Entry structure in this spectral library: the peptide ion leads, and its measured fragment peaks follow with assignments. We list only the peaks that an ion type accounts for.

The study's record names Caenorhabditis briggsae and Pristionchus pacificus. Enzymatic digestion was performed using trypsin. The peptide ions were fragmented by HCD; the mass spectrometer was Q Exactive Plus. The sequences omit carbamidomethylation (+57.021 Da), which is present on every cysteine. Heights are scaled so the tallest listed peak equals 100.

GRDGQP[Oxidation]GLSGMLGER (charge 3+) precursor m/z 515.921
143.082: 6 = int. P[Oxidation]G-CO
171.077: 16 = int. P[Oxidation]G
173.129: 5 = int. LS-CO
175.119: 20 = y1
201.124: 7 = int. LS
240.134: 12 = int. GLS-H2O
258.145: 7 = int. GLS
276.102: 7 = int. SGM
284.160: 4 = int. P[Oxidation]GL
304.161: 5 = y2
305.633: 4 = b6-NH3 2+
314.146: 10 = b6 2+
329.156: 4 = b3
334.144: 6 = b7-NH3 2+
342.657: 39 = b7 2+
361.183: 43 = y3
399.199: 27 = b8 2+
442.714: 8 = b9 2+
462.220: 6 = b10-H2O 2+
474.267: 39 = y4
486.242: 10 = a5
507.756: 7 = y10-H2O 2+
509.916: 6 = p-H2O 3+
514.237: 49 = b5
605.307: 15 = y5
662.329: 59 = y6
667.281: 6 = b7-NH3
684.306: 55 = b7
731.352: 4 = y7-H2O
749.361: 100 = y7
769.395: 10 = a8
797.389: 20 = b8
862.446: 13 = y8
919.466: 7 = y9
941.443: 9 = b10
Posterior probability: 0.90

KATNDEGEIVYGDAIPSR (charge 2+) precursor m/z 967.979
175.119: 8 = y1
200.139: 8 = b2
301.187: 8 = b3
331.127: 3 = int. TND
342.178: 9 = y3-NH3
359.204: 100 = y3
398.204: 7 = b4-NH3
415.230: 6 = b4
460.166: 2 = int. TNDE
472.286: 10 = y4
513.233: 3 = b5-NH3
530.257: 30 = b5
543.326: 47 = y5
641.288: 2 = b6-H2O
642.277: 5 = b6-NH3
658.351: 5 = y6
659.297: 13 = b6
715.375: 28 = y7
845.365: 17 = b8
878.437: 47 = y8
940.445: 3 = b9-H2O
941.427: 5 = b9-NH3
958.450: 18 = b9
958.975: 37 = p-H2O 2+
959.469: 69 = p-NH3 2+
977.507: 37 = y9
1057.519: 23 = b10
1090.590: 26 = y10
1203.556: 3 = b11-NH3
1219.631: 7 = y11
1276.659: 28 = y12
1387.695: 3 = y13-H2O
1392.625: 27 = b13
1405.698: 24 = y13
1463.660: 5 = b14
1502.717: 2 = y14-H2O
1520.734: 13 = y14
1576.753: 31 = b15
1735.811: 11 = y16
1806.851: 9 = y17
Posterior probability: 0.99

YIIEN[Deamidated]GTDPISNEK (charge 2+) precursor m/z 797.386
129.103: 5 = y1-H2O
136.076: 13 = imm(Y)
147.113: 6 = y1
173.129: 5 = int. IS-CO
183.114: 7 = int. IS-H2O
201.123: 19 = int. IS
202.083: 7 = int. SN
215.140: 4 = int. IE-CO
243.135: 7 = int. IE
249.160: 40 = a2
277.155: 39 = b2
390.241: 5 = b3
443.218: 4 = y8-H2O 2+
452.220: 100 = y8 2+
477.234: 8 = y4
519.284: 2 = b4
650.306: 3 = y12-H2O 2+
659.314: 5 = y12 2+
687.369: 17 = y6
775.359: 2 = b7-NH3
788.881: 4 = p-NH3 2+
802.399: 3 = y7
903.432: 95 = y8
960.475: 5 = y9
986.452: 7 = b9-H2O
1058.472: 3 = y10-NH3
1075.492: 24 = y10
1204.534: 19 = y11
1317.622: 16 = y12
Posterior probability: 0.98

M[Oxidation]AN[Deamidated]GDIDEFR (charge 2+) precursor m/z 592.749
86.097: 34 = imm(L/I)
102.056: 6 = imm(E)
120.081: 11 = imm(F)
155.081: 13 = b2-CH4SO
175.119: 14 = y1
191.085: 100 = a2
219.080: 50 = b2
249.122: 4 = int. EF-CO
277.119: 12 = int. EF
322.187: 21 = y2
451.230: 16 = y3
483.713: 4 = y8 2+
506.156: 4 = b5
560.749: 68 = p-CH4SO 2+
566.256: 28 = y4
583.745: 9 = p-H2O 2+
679.340: 21 = y5
794.369: 13 = y6
851.387: 19 = y7
949.391: 6 = y8-NH3
966.418: 85 = y8
1037.452: 24 = y9
Posterior probability: 0.99